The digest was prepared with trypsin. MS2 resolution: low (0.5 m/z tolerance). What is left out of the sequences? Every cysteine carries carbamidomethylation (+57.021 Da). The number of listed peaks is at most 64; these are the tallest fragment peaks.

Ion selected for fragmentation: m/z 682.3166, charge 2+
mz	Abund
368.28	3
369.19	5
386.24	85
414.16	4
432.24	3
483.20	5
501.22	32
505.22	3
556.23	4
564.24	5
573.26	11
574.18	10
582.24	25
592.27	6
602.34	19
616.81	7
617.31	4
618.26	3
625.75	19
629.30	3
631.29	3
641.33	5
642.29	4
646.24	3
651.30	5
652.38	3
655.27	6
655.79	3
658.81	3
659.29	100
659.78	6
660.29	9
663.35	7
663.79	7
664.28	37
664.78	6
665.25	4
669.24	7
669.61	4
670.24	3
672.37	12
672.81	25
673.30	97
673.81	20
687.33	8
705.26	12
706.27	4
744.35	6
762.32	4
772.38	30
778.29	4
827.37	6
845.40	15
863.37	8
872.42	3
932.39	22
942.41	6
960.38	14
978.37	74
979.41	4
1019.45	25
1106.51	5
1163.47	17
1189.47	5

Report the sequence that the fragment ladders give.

For the precursor at m/z 682.3166 in charge state 2+, the neutral mass is 1362.619 Da.

Reading the y ions from the C-terminus, with water plus a proton (19.018) as the start:
y? 386.24: +367.22 = a gap, left open
y? 501.22: +114.98 = D
y? 602.34: +101.12 = T
y? 659.29: +56.95 = G
y? 772.38: +113.09 = L/I
y? 932.39: +160.01 = C(+57.02)
y? 1019.45: +87.06 = S
y? 1106.51: +87.06 = S
y? 1163.47: +56.96 = G
From the final y ion to the whole peptide (MH+): 200.16 = a gap (could be A + E, or L/I + S, or T + V, in either order)

b ladder, starting at 1.007 for a proton, read from the N-terminus:
b? 432.24: +431.23 = a gap, left open
b? 592.27: +160.03 = C(+57.02)
b? 705.26: +112.99 = L/I
b? 762.32: +57.06 = G
b? 863.37: +101.05 = T
b? 978.37: +115.00 = D
b? 1189.47: +211.10 = a gap (could be N + P, in either order)
(MH+ - H2O) less the final b ion: 156.15 = R

So far the sequence reads [gap 200.16]GSSCLGTD[gap 211.10]R, with masses in place of the unread parts. L stands for leucine or isoleucine, which have the same mass.

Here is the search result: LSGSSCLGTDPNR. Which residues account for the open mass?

LS accounts for the 200.16 gap (calc. 200.116).
PN accounts for the 211.10 gap (calc. 211.096).
Total: 1362.620 Da calculated, 1362.619 Da from the precursor.

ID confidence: 0.99
Assignments: y3-H2O 368.28, y3-NH3 369.19, y3 386.24, b5-H2O 414.16, b5 432.24, y4-H2O 483.20, y4 501.22, a6 564.24, y11-H2O++ 573.26, y11++ 582.24, b6 592.27, y5 602.34, y12++ 625.75, y6-H2O 641.33, y6 659.29, p-H2O++ 673.30, b7-H2O 687.33, b7 705.26, b7 iso1 706.27, b8-H2O 744.35, b8 762.32, y7 772.38, b9-H2O 845.40, b9 863.37, y8 932.39, b10-H2O 960.38, b10 978.37, b10 iso1 979.41, y9 1019.45, y10 1106.51, y11 1163.47, b12 1189.47